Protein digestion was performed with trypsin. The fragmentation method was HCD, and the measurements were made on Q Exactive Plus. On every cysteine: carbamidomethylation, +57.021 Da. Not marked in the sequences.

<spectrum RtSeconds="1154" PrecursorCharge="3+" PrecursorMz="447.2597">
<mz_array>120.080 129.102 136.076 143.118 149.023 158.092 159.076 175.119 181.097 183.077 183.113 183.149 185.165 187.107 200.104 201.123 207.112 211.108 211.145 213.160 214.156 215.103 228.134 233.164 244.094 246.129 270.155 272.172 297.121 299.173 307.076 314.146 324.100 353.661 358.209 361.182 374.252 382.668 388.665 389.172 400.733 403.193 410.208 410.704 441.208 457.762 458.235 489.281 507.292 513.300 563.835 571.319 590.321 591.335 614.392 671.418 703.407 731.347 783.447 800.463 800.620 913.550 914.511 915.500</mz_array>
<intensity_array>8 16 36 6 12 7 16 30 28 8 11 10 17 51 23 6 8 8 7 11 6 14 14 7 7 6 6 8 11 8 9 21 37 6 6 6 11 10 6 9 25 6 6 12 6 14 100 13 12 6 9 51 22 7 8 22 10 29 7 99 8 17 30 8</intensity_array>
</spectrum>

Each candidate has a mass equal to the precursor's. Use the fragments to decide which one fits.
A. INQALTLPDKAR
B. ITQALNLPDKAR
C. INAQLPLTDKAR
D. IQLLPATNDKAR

Candidate C. b and y ions matched to peaks: 7 for A, 3 for B, 10 for C and 3 for D.

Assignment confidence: 0.99
Explained peaks: 158.092 = y1-17; 175.119 = y1; 211.108 = b2-17; 228.134 = b2; 299.173 = b3; 314.146 = internal NAQ; 374.252 = y3; 400.733 = y7(2+); 410.208 = b4-17; 489.281 = y4; 590.321 = y5; 703.407 = y6; 783.447 = y7-17; 800.463 = y7; 913.550 = y8